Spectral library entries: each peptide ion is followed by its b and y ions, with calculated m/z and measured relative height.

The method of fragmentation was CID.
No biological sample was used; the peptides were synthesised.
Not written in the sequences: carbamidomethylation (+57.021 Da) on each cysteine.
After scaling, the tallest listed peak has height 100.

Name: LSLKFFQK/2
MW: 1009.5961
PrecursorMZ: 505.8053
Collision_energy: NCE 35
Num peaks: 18
147.113 4 y1
201.123 12 b2
275.171 7 y2
295.189 1 b5 2+
314.207 2 b3
349.205 6 y5 2+
405.747 69 y6 2+
422.240 16 y3
432.753 3 b7 2+
442.302 6 b4
449.263 100 y7 2+
569.308 70 y4
589.371 10 b5
697.403 44 y5
736.439 13 b6
810.487 34 y6
864.498 31 b7
897.519 9 y7

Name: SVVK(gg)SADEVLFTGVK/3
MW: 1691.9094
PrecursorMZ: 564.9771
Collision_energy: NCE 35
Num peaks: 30
187.108 6 b2
286.176 3 b3
303.203 2 y3
332.705 3 y6 2+
382.239 3 y7 2+
404.250 4 y4
446.761 1 y8 2+
465.730 3 b8 2+
504.274 2 y9 2+
515.264 8 b9 2+
528.314 4 b4
539.793 2 y10 2+
551.319 20 y5
571.806 3 b10 2+
583.309 4 y11 2+
615.346 2 b5
645.340 3 b11 2+
664.403 22 y6
686.383 2 b6
695.864 3 b12 2+
704.378 16 y12 2+
724.375 2 b13 2+
753.912 100 y13 2+
763.471 3 y7
773.909 4 b14 2+
801.410 1 b7
803.446 3 y14 2+
892.514 1 y8
930.453 4 b8
1029.521 4 b9

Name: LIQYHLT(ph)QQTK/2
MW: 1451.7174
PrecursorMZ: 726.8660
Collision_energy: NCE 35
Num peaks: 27
227.175 18 b2
248.160 29 y2
343.149 8 y5 2+
355.234 83 b3
376.219 20 y3
384.724 5 b6 2+
399.691 4 y6 2+
468.221 23 y7 2+
504.278 75 y4
518.297 36 b4
539.260 29 b8 2+
549.753 10 y8 2+
603.289 13 b9 2+
613.782 82 y9 2+
653.813 11 b10 2+
655.356 88 b5
670.324 27 y10 2+
685.292 84 y5
768.440 98 b6
798.376 48 y6
935.435 90 y7
949.454 20 b7
1077.513 31 b8
1098.498 100 y8
1205.571 42 b9
1226.557 13 y9
1306.619 15 b10